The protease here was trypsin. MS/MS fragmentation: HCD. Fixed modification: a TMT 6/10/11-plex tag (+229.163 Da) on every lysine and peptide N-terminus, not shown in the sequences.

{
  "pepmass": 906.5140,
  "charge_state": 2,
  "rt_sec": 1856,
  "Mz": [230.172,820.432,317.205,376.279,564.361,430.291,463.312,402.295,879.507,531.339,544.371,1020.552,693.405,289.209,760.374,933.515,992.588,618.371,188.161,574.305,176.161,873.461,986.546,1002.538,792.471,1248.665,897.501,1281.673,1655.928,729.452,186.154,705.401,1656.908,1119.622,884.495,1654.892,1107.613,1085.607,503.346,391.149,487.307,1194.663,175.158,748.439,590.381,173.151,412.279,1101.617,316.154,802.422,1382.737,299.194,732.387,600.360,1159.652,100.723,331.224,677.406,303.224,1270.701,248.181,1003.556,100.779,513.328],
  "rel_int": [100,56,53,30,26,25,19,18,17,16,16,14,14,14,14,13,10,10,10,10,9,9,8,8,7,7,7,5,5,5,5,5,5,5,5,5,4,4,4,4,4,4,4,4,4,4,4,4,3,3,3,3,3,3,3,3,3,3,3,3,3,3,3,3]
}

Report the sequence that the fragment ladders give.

Since the precursor at m/z 906.5140 has charge 2+, its neutral mass is 1811.013 Da.

The y ladder begins at 19.018 (water plus a proton) and is read from the C-terminus:
y1 376.279: +357.261 = K(+229.16)
y2 463.312: +87.033 = S
y3 564.361: +101.049 = T
y4 693.405: +129.044 = E
y5 792.471: +99.066 = V
y6 879.507: +87.036 = S
y7 992.588: +113.081 = L/I
y8 1107.613: +115.025 = D
y9 1194.663: +87.050 = S
y11 1382.737: +188.074 = maybe G + M, or S + T; order not shown
Gap between the last y ion and the whole peptide (MH+): 429.28 = maybe L/I + S, or T + V, after taking off the terminal +229.16; order not shown

b series, reading in from the N-terminus, initial value a proton (1.007):
b1 317.205: +316.198 = S with the terminal +229.16
b2 430.291: +113.086 = L/I
b3 531.339: +101.048 = T
b4 618.371: +87.032 = S
b5 705.401: +87.030 = S
b6 820.432: +115.031 = D
b7 933.515: +113.083 = L/I
b8 1020.552: +87.037 = S
b9 1119.622: +99.070 = V
b10 1248.665: +129.043 = E
MH+ - H2O - last b ion: 545.35 = a gap that this step does not resolve

The match is the peptide SITSSDISVETSK. Its calculated mass is 1810.993 Da. The mass differences alone cannot distinguish L from I.

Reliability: 99%
Marked peaks: 230.172 -> intact tag | 820.432 -> b6 | 317.205 -> b1 | 376.279 -> y1 | 564.361 -> y3 | 430.291 -> b2 | 463.312 -> y2 | 402.295 -> a2 | 879.507 -> y6 | 531.339 -> b3 | 1020.552 -> b8 | 693.405 -> y4 | 289.209 -> a1 | 933.515 -> b7 | 992.588 -> y7 | 618.371 -> b4 | 1002.538 -> b8-H2O | 792.471 -> y5 | 1248.665 -> b10 | 897.501 -> prec-H2O^2 | 1281.673 -> y10 | 705.401 -> b5 | 1119.622 -> b9 | 1107.613 -> y8 | 503.346 -> a3 | 391.149 -> internal-TSSD | 1194.663 -> y9 | 412.279 -> b2-H2O | 1101.617 -> b9-H2O | 316.154 -> internal-SDI | 802.422 -> b6-H2O | 1382.737 -> y11 | 600.360 -> b4-H2O | 677.406 -> a5 | 513.328 -> b3-H2O